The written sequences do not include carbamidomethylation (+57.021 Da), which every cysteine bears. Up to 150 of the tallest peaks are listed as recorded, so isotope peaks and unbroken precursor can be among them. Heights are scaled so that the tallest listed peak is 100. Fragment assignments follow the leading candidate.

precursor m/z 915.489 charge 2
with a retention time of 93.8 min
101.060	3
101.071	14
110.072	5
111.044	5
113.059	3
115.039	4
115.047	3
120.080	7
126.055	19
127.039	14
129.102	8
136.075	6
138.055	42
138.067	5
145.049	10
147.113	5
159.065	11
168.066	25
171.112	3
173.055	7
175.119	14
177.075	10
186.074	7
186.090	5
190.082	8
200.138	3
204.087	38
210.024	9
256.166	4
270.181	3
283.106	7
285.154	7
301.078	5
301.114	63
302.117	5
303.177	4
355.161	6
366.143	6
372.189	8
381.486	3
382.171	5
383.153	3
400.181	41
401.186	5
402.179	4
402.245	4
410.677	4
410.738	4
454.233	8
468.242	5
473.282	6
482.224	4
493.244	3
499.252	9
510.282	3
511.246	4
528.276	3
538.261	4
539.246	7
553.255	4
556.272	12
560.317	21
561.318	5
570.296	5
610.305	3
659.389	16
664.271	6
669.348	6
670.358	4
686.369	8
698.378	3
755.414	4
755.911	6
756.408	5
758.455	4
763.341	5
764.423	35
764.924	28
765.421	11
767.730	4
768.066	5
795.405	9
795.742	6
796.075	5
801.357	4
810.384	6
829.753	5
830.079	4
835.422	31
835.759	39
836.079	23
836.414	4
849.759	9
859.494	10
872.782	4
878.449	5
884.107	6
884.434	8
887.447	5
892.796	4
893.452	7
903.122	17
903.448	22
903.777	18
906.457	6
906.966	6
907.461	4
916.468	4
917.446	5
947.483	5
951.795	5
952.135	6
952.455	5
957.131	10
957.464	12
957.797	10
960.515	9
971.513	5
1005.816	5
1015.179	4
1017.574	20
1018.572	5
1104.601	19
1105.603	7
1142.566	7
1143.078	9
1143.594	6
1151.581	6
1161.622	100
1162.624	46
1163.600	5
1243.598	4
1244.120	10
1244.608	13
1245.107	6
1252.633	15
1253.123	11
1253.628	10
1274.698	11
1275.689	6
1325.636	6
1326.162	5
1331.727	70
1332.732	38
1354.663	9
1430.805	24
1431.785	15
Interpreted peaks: [(101.071, "Q immonium"), (171.112, "internal GI"), (173.055, "b_2"), (175.119, "y_1"), (256.166, "internal VVG"), (270.181, "internal VGI"), (283.106, "b_3-H2O"), (285.154, "internal GQV"), (301.114, "b_3"), (302.117, "b_3 iso1"), (303.177, "y_2"), (372.189, "a_4"), (382.171, "b_4-H2O"), (383.153, "b_4-NH3"), (400.181, "b_4"), (401.186, "b_4 iso1"), (402.245, "y_3"), (473.282, "y_4"), (482.224, "b_5-NH3"), (499.252, "b_5"), (528.276, "a_6"), (538.261, "b_6-H2O"), (539.246, "b_6-NH3"), (556.272, "b_6"), (560.317, "y_5"), (561.318, "y_5 iso1"), (659.389, "y_6"), (669.348, "b_7"), (758.455, "y_7"), (795.405, "b_9-H2O"), (859.494, "y_8"), (1017.574, "y_10"), (1018.572, "y_10 iso1"), (1104.601, "y_11"), (1105.603, "y_11 iso1"), (1161.622, "y_12"), (1162.624, "y_12 iso1"), (1274.698, "y_13"), (1331.727, "y_14"), (1332.732, "y_14 iso1"), (1430.805, "y_15")]
Top hit: DGQVVGIGSGTTVVSAVQR (confidence 99%)
Chemical formula: C76H132N24O28 | Monoisotopic mass: 1828.9643 Da | Share of listed intensity explained: 42% | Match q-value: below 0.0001 | Precursor neutral mass: 1828.963 Da | Stretches of unproven order: D1-G2, G10-T11

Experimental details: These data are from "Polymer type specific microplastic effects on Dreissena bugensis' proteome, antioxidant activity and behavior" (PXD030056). Derived from Dreissena rostriformis bugensis. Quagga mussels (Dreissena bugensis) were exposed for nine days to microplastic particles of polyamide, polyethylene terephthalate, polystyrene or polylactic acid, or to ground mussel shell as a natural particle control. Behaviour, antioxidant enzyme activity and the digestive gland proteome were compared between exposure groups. Digestive gland lysed in urea/thiourea/CHAPS buffer, sonicated, reduced, alkylated and trypsin-digested in solution; nano-LC on PepMap C18 (50 cm) with 170 min gradient; Q Exactive HF-X data-dependent acquisition, top 15. Conditions of this sample: material: digestive gland. The sample was digested using trypsin. These spectra were measured on Q Exactive HF-X.